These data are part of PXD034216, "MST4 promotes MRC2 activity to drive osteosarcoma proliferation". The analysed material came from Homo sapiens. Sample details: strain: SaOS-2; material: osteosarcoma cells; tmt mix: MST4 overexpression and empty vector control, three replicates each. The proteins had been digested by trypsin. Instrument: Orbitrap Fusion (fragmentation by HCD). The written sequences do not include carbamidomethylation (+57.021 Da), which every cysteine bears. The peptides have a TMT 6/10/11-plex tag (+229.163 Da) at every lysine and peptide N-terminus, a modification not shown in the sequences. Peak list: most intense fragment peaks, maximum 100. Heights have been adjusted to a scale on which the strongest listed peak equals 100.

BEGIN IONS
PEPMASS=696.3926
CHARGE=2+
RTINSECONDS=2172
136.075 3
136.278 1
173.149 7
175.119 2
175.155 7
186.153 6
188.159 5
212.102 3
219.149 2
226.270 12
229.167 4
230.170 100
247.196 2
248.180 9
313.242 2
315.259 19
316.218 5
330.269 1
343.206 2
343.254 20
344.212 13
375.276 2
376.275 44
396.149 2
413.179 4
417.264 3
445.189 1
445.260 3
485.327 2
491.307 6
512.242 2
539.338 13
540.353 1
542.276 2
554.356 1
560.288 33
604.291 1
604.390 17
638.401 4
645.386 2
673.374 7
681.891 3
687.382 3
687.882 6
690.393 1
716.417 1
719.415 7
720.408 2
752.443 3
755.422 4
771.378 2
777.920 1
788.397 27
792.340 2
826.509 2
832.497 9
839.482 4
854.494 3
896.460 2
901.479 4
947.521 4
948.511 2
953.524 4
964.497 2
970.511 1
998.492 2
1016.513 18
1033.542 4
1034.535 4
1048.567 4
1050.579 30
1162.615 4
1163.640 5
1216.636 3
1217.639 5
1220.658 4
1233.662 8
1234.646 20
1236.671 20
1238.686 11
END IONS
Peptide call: NTDLDLDK
Confidence in the match: 99%
PTMs: only the fixed ones; Chemical formula: C54[13C]8H104N12[15N]2O21; Theoretical neutral mass: 1390.7710 Da; Precursor mass error: -0.2 ppm; Bonds covered: 7 of 7; Protein match: Mediator of RNA polymerase II transcription subunit 17 (MED17, Q9NVC6); Position in protein: 227-234; Residues the ladder does not order: none
Explained peaks:
  230.17 tag ion
  316.22 a1
  344.21 b1
  376.28 y1
  417.26 a2
  445.19 internal TDLD
  445.26 b2
  491.31 y2
  542.28 b3-H2O
  560.29 b3
  604.39 y3
  673.37 b4
  687.38 parent-H2O²⁺
  687.88 parent-NH3²⁺
  719.42 y4
  771.38 b5-NH3
  788.40 b5
  832.50 y5
  901.48 b6
  947.52 y6
  998.49 b7-H2O
  1016.51 b7
  1048.57 y7